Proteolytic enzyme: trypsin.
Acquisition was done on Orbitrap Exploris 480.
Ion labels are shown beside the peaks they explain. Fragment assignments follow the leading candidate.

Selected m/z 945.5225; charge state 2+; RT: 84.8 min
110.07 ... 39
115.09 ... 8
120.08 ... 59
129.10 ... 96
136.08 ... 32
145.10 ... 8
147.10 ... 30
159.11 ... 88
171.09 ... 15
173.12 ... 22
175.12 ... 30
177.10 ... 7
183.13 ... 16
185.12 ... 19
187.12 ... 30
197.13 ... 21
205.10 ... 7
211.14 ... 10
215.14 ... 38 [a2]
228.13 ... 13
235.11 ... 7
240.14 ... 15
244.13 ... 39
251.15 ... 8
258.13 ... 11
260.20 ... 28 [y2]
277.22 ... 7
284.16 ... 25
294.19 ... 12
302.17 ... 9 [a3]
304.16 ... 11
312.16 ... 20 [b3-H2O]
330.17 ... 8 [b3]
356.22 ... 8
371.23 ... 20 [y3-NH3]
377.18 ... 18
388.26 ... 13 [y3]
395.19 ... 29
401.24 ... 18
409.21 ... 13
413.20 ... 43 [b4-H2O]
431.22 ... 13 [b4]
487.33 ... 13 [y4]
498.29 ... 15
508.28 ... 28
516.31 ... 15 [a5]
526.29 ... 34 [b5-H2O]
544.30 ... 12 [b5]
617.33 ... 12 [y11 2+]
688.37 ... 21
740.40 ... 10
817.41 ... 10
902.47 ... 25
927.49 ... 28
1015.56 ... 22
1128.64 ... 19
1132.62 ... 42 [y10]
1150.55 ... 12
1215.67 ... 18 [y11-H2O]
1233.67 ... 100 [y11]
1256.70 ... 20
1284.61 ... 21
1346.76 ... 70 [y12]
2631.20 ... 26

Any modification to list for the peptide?
Negative.

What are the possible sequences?
ELSTLLTSTTQDLVQKL
Probability correct: 99%

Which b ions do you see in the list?
b3, b4 and b5.

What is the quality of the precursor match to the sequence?
Theoretical m/z = 945.5251, thus error = -2.8 ppm.

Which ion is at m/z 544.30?
Assignment for m/z 544.30: b5, i.e. the first 5 residues (ELSTL), charge 1+.

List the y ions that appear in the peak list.
y2, y3, y4, y10, y11 and y12.